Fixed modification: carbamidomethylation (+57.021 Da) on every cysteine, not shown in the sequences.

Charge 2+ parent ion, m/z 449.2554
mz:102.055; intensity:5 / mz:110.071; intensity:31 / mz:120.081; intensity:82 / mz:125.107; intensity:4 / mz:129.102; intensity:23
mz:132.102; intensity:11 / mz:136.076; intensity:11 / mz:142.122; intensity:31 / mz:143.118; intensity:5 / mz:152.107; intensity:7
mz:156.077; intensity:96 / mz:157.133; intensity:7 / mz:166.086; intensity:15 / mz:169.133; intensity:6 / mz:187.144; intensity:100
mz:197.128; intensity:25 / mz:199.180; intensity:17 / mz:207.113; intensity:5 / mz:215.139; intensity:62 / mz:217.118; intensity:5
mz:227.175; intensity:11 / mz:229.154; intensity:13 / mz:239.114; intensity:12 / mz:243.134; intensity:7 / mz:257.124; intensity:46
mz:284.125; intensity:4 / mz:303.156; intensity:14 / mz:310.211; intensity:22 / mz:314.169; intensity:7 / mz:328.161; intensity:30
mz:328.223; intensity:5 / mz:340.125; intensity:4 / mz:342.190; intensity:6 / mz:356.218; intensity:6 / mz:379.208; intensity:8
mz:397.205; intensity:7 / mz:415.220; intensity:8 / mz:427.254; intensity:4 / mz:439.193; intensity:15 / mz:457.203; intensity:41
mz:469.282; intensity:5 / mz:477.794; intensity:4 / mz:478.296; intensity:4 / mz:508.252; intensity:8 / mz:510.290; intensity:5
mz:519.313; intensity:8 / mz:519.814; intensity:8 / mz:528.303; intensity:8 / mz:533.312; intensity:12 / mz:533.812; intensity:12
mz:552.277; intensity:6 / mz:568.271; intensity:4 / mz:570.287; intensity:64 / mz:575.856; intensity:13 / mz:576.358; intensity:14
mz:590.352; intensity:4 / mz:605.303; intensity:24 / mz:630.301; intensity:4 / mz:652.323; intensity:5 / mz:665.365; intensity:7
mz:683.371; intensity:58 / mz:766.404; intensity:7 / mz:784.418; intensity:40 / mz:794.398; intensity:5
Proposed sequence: ITILEATH (secure, 99%)
Chemical formula: C40H68N10O13 | Matched intensity: 64% | Cleavages seen: 7 of 7 | Observed mass: 896.496 Da
Assignments: 187.144: a2; 156.077: y1; 570.287: y5; 215.139: b2; 683.371: y6; 257.124: y2; 457.203: y4; 784.418: y7; 110.071: Imm-H; 328.161: y3; 197.128: b2-H2O; 310.211: b3-H2O; 199.180: IL-CO internal; 439.193: y4-H2O; 239.114: y2-H2O; 227.175: IL internal; 415.220: LEAT internal; 243.134: LE internal; 314.169: LEA internal; 665.365: y6-H2O; 766.404: y7-H2O; 552.277: y5-H2O; 356.218: ILE internal; 342.190: y6(2+); 328.223: b3; 102.055: Imm-E; 427.254: ILEA internal

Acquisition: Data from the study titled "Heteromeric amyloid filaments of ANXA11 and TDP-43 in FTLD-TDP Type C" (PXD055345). Sample origin: Homo sapiens. Experimental condition: material: prefrontal cortex, sarkosyl-insoluble filament extract; clinical group: FTLD-TDP type C; extract: sarkosyl-insoluble, chymotrypsin digest; fraction: 2. Digestion of the proteins employed chymotrypsin. Instrument and fragmentation method: Q Exactive Plus, HCD.